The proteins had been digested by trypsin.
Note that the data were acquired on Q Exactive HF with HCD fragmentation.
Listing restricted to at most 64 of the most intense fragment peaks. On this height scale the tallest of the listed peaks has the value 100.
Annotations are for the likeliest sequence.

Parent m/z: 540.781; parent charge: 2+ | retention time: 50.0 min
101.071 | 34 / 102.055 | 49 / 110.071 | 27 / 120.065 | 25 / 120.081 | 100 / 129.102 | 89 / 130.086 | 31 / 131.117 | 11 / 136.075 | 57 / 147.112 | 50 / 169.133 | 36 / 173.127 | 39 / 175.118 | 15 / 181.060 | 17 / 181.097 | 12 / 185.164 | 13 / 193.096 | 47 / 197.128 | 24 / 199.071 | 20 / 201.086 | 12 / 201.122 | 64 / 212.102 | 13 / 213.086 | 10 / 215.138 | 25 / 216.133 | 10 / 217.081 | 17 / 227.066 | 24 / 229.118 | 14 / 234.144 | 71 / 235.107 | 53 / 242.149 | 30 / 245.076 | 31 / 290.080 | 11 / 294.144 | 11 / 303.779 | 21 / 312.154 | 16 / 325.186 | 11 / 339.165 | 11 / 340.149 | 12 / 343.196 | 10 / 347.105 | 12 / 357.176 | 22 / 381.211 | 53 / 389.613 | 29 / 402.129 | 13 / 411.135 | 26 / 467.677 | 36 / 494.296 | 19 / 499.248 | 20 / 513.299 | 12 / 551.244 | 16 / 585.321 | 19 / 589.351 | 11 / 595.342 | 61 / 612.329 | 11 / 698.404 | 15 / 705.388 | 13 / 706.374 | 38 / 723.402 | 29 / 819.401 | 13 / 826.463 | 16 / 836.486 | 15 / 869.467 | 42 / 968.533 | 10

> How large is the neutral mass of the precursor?
Evaluating 2 × (m/z − 1.00728) gives 1079.547 Da.

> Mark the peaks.
101.071 [Q immonium], 102.055 [a1], 120.081 [F immonium], 129.102 [y1-H2O], 130.086 [y1-NH3], 147.112 [y1], 216.133 [y2-H2O], 217.081 [a2], 227.066 [b2-H2O], 234.144 [y2], 245.076 [b2], 325.186 [internal-LQT-H2O], 340.149 [b3-H2O], 343.196 [internal-LQT], 357.176 [internal-DLQ], 381.211 [y3], 494.296 [y4], 595.342 [y5], 705.388 [y6-H2O], 706.374 [y6-NH3], 723.402 [y6], 836.486 [y7]

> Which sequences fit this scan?
1. EDLQTLFSK [99%]

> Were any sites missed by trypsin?
Zero missed sites.

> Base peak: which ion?
For m/z 120.081, the assignment is F immonium: the immonium ion of phenylalanine.